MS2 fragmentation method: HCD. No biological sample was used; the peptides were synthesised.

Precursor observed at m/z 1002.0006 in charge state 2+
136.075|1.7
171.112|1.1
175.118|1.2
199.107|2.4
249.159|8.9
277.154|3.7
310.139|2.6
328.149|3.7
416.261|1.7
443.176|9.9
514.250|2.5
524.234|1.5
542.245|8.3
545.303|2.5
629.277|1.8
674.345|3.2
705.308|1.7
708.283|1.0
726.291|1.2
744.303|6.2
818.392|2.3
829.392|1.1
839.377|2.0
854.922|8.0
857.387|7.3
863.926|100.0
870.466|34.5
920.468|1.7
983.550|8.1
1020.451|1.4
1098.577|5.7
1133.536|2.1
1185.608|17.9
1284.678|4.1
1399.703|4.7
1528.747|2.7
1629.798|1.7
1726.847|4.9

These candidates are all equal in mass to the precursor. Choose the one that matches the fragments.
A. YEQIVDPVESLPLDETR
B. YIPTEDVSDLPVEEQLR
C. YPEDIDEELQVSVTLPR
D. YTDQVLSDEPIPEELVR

Answer: B (YIPTEDVSDLPVEEQLR). How many b and y ions match? 2 for A, 19 for B, 2 for C and 2 for D.

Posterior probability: 99%
Fragment matches: 175.118 is y1, 416.261 is y3, 545.303 is y4, 674.345 is y5, 870.466 is y7, 983.550 is y8, 1098.577 is y9, 1185.608 is y10, 1284.678 is y11, 1399.703 is y12, 1528.747 is y13, 1629.798 is y14, 1726.847 is y15, 863.926 is y15 2+, 920.468 is y16 2+, 277.154 is b2, 818.392 is b7, 1020.451 is b9, 1133.536 is b10, 854.922 is y15-H2O 2+, 249.159 is a2, 171.112 is int PT-CO, 199.107 is int PT, 310.139 is int PTE-H2O, 328.149 is int PTE, 443.176 is int PTED, 542.245 is int PTEDV, 629.277 is int PTEDVS, 136.075 is immonium Y